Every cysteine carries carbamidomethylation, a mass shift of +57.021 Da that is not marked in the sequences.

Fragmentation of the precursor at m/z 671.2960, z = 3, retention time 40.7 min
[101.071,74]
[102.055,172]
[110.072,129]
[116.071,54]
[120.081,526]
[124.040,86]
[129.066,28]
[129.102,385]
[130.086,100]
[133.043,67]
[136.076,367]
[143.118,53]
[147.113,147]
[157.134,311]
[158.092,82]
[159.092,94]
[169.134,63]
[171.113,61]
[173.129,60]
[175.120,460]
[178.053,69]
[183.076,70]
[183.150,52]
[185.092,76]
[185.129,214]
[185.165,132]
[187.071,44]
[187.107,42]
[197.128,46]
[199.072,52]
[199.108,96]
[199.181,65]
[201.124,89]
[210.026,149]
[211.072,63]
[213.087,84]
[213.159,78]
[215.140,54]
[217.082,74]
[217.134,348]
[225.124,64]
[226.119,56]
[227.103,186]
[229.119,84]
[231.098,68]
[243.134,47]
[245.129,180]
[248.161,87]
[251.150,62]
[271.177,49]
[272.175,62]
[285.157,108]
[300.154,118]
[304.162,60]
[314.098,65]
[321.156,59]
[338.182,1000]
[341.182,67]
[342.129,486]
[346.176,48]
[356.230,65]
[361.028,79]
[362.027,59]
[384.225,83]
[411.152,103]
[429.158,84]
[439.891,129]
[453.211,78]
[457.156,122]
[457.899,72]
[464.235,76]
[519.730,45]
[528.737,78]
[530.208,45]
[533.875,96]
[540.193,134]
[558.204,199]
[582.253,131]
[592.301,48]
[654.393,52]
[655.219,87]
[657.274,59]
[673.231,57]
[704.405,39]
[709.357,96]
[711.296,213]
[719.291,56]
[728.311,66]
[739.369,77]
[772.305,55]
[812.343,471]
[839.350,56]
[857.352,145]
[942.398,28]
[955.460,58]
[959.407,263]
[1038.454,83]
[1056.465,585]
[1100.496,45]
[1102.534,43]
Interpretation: ALDPEDSEVPFTEEDYR (almost certain)
Modifications: none; Chemical formula: C87H126N20O35; Theoretical neutral mass: 2010.8694 Da; Precursor mass error: -1.6 ppm; Explained intensity: 63%; From protein: Adenylate kinase 7 (AK7, Q96M32); Species: Homo sapiens; Neutral mass: 2010.866 Da
Identified fragments:
102.055  Imm-E
120.081  Imm-F
136.076  Imm-Y
157.134  a2
158.092  y1-17
169.134  internal VP-28
175.120  y1
185.092  internal DP-28
185.129  b2
197.128  internal VP
199.072  internal SE-18
199.108  internal PE-28
201.124  internal LD-28
213.087  internal DP
217.082  internal SE
217.134  internal PF-28
227.103  internal PE
229.119  internal LD
231.098  internal TE
245.129  internal PF
300.154  b3
321.156  y2-17
338.182  y2
342.129  internal DPE
346.176  internal PFT
453.211  y3
457.156  internal DPED
519.730  y8-18(2+)
528.737  y8(2+)
558.204  internal PEDSE
582.253  y4
657.274  internal PEDSEV
711.296  y5
719.291  internal PFTEED
728.311  b7
812.343  y6
839.350  b8-18
857.352  b8
959.407  y7
1038.454  y8-18
1056.465  y8

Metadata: Species: Homo sapiens. Recorded for this sample: material: ejaculated spermatozoa. Proteins were proteolysed with trypsin. Fragmentation type: HCD.